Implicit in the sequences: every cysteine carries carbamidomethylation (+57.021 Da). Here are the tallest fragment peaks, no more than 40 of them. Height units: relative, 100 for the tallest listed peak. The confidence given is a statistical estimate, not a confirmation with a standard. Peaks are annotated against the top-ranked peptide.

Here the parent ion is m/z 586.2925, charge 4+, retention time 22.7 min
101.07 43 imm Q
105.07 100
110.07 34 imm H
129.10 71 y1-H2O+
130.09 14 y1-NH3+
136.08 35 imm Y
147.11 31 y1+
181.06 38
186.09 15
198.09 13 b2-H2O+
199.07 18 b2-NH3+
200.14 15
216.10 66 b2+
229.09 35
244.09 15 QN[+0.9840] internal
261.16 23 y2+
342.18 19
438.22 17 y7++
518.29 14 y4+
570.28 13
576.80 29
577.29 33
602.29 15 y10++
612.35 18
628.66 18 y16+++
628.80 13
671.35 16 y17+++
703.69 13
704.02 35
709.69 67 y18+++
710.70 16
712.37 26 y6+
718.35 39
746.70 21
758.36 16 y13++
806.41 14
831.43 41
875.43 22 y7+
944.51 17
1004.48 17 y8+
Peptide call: SQN[+0.9840]QVRIPSQAQEYGHKENK (confidence 55%); else SQNQ[+0.9840]VRIPSQAQEYGHKENK (confidence 35%); else SQNQVRIPSQ[+0.9840]AQEYGHKENK (confidence 5%)
Organism: Homo sapiens

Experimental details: The analysed material came from Homo sapiens. The sample: material: ejaculated spermatozoa. The proteins had been digested by trypsin. Note that fragmentation was by HCD.